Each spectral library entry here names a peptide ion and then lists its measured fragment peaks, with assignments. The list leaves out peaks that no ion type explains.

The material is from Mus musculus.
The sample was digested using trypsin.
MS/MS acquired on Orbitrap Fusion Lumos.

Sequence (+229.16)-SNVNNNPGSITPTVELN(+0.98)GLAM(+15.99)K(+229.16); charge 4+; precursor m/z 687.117
102.055: 0.083 "E immonium" / 171.113: 0.094 "int. GL"
181.097: 0.173 "int. TP-H2O" / 199.107: 0.180 "int. TP"
224.103: 0.165 "int. PGS-H2O" / 229.118: 0.097 "int. VE"
230.170: 0.210 "intact tag" / 242.113: 0.114 "int. PGS"
262.159: 0.085 "y2(2+)" / 265.678: 0.084 "y3-CH4SO(2+)"
286.140: 0.091 "int. LN(+0.98)G" / 297.678: 0.178 "y3(2+)"
376.275: 0.514 "y1" / 427.218: 0.278 "int. PTVE"
431.245: 0.267 "b2" / 456.245: 0.107 "int. PGSIT"
459.312: 0.368 "y2-CH4SO" / 496.786: 0.090 "y7(2+)"
502.318: 0.122 "a3" / 523.311: 0.513 "y2"
530.313: 0.294 "b3" / 530.349: 0.547 "y3-CH4SO"
594.348: 0.750 "y3" / 643.434: 0.085 "y4-CH4SO"
644.356: 0.380 "b4" / 700.455: 0.237 "y5-CH4SO"
707.432: 0.114 "y4" / 758.399: 0.477 "b5"
764.453: 0.161 "y5" / 815.482: 0.432 "y6-CH4SO"
844.446: 0.140 "a6" / 855.415: 0.236 "b6-NH3"
872.441: 1.000 "b6" / 879.480: 0.551 "y6"
928.566: 0.132 "y7-CH4SO" / 992.564: 0.156 "y7"
1057.607: 0.084 "y8-CH4SO" / 1095.536: 0.144 "b9-H2O"
1096.527: 0.147 "b9-NH3" / 1113.547: 0.123 "b9"
1121.605: 0.097 "y8" / 1226.631: 0.113 "b10"
1310.655: 0.131 "b11-NH3" / 1327.677: 0.173 "b11"
ID confidence: high

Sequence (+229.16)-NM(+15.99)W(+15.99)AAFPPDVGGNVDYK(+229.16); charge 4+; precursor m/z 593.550
120.080: 0.580 "F immonium" / 136.075: 0.203 "Y immonium"
213.087: 0.153 "int. PD" / 230.170: 0.570 "intact tag"
310.139: 0.493 "int. PPD" / 344.213: 0.113 "b1"
376.275: 0.987 "y1" / 409.208: 0.177 "int. PPDV"
427.249: 0.080 "b2-CH4SO" / 466.228: 0.074 "int. PPDVG"
491.248: 0.489 "b2" / 523.250: 0.070 "int. PPDVGG"
539.338: 0.769 "y2" / 636.354: 0.094 "y3-H2O"
654.365: 1.000 "y3" / 693.321: 0.148 "b3"
695.364: 0.309 "y11(2+)" / 700.362: 0.073 "b4-CH4SO"
736.364: 0.118 "a4" / 753.433: 0.123 "y4"
764.359: 0.175 "b4" / 771.398: 0.156 "b5-CH4SO"
807.403: 0.096 "a5" / 835.396: 0.608 "b5"
918.466: 0.210 "b6-CH4SO" / 954.469: 0.101 "a6"
964.453: 0.095 "b6-H2O" / 981.520: 0.085 "y7"
982.464: 0.695 "b6"
ID confidence: fairly high

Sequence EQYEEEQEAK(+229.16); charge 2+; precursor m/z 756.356
102.055: 0.127 "a1" / 136.075: 0.626 "Y immonium"
230.113: 0.036 "a2" / 230.170: 0.261 "intact tag"
231.097: 0.038 "int. EE-CO" / 240.097: 0.554 "b2-H2O"
241.081: 0.323 "b2-NH3" / 258.108: 0.538 "b2"
259.092: 0.182 "int. EE" / 265.118: 0.166 "int. YE-CO"
275.102: 0.040 "int. YE-H2O" / 293.113: 0.436 "int. YE"
369.140: 0.106 "int. EEQ-H2O" / 370.124: 0.087 "int. EEE-H2O"
376.275: 0.680 "y1" / 387.150: 0.049 "int. EEQ"
388.134: 0.055 "int. EEE" / 403.160: 0.285 "b3-H2O"
404.144: 0.123 "b3-NH3" / 421.171: 0.099 "b3"
422.155: 0.198 "int. YEE" / 447.312: 1.000 "y2"
532.203: 0.098 "b4-H2O" / 533.187: 0.040 "b4-NH3"
550.213: 0.046 "b4" / 551.197: 0.047 "int. YEEE"
558.344: 0.127 "y3-H2O" / 576.354: 0.731 "y3"
661.245: 0.047 "b5-H2O" / 679.256: 0.031 "b5"
686.402: 0.073 "y4-H2O" / 687.386: 0.266 "y4-NH3"
704.413: 0.685 "y4" / 815.444: 0.169 "y5-H2O"
816.430: 0.043 "y5-NH3" / 833.455: 0.692 "y5"
944.486: 0.144 "y6-H2O" / 945.471: 0.052 "y6-NH3"
962.497: 0.578 "y6" / 1073.529: 0.130 "y7-H2O"
1074.513: 0.043 "y7-NH3" / 1091.539: 0.371 "y7"
1254.602: 0.392 "y8"
ID confidence: high